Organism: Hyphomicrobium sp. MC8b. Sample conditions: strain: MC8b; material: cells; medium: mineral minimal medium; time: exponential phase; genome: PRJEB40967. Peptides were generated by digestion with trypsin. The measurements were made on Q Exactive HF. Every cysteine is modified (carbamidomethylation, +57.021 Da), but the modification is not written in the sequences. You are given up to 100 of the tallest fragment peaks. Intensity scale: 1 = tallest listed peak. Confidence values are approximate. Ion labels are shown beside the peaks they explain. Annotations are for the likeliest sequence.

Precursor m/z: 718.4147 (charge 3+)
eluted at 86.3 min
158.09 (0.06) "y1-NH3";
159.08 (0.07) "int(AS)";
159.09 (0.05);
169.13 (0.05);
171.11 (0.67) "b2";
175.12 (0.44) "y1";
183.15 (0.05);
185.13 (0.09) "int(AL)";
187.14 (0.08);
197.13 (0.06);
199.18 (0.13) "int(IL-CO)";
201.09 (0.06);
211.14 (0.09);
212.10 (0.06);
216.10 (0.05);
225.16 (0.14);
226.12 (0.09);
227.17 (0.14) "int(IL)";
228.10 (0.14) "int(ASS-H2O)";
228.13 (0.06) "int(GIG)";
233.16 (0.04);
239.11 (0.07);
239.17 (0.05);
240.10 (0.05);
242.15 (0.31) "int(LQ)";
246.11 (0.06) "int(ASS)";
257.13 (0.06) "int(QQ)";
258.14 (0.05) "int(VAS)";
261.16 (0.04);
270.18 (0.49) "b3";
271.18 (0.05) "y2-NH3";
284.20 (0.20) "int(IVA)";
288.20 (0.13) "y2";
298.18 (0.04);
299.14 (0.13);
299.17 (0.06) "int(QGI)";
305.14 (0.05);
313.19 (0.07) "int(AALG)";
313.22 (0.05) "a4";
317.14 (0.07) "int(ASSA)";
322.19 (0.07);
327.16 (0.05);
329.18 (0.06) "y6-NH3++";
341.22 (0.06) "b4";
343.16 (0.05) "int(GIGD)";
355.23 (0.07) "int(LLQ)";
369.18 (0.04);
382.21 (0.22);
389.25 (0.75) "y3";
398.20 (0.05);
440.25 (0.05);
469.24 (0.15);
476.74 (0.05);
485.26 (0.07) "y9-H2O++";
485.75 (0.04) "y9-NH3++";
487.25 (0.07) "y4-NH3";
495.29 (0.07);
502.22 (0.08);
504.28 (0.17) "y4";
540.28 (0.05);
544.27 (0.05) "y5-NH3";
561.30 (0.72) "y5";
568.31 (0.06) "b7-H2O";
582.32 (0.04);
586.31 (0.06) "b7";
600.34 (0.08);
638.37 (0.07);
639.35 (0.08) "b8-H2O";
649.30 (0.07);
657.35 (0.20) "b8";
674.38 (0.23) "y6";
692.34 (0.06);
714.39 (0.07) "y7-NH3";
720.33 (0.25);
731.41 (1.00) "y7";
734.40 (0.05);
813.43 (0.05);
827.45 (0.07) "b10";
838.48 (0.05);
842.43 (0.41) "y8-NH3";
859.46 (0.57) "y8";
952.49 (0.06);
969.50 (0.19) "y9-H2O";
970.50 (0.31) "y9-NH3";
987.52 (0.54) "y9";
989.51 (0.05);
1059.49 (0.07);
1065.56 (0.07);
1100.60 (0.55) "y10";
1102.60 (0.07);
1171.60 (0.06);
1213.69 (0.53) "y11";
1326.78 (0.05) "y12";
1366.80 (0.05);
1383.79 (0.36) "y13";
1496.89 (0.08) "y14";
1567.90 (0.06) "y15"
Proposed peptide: GIVASSAALGILLQQGIGDTIR
Probability correct: 0.99
PTMs: none
Elemental formula: C94H165N27O30
Bond coverage: 18 of 21
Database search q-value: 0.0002
Protein match: 4-hydroxy-3-methylbut-2-en-1-yl diphosphate synthase (flavodoxin) (ispG, A0A1I7NQ51)
Observed mass: 2152.222 Da
Order taken from the database: G1-I2, S5-A7